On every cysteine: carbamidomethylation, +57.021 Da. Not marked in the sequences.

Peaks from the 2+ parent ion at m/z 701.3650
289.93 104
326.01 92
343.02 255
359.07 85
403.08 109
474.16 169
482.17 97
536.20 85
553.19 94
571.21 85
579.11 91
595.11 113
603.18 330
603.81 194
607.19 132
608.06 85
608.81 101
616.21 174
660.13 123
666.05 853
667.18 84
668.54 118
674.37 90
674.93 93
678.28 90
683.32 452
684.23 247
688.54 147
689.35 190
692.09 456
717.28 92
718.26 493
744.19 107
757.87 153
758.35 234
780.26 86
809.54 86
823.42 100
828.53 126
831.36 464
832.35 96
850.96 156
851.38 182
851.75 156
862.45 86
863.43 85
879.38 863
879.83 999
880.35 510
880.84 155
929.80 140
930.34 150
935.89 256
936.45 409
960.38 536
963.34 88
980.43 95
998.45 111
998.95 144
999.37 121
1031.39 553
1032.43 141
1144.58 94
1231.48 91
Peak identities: y2 289.93; y3 403.08; y4 474.16; b6-H2O 553.19; b6 571.21; y5 603.18; y11(2+) 616.21; precursor-H2O(2+) 692.09; y6 718.26; y7 831.36; y7 M+1 832.35; y8 960.38; b10 999.37; y9 1031.39; y9 M+1 1032.43; y10 1144.58; y11 1231.48
Candidate: VASLAEIDEALDR (almost certain, 99%)
Monoisotopic mass: 1400.7147 Da; Cleavages seen: 10 of 12; Source protein: Nucleotidyl transferase AbiEii/AbiGii toxin family protein (FHS25_006255, A0ABR6GHG4); Residues: 59-71

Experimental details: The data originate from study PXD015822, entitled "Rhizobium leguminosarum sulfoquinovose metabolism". Source organism: Rhizobium cf. leguminosarum. Conditions of this sample: material: whole cell lysate; treatment: sulfoquinovose. Digestion enzyme: trypsin. Peptides were fragmented with CID and the spectra were recorded on LTQ Orbitrap Elite. MS2 resolution: low (0.5 m/z tolerance).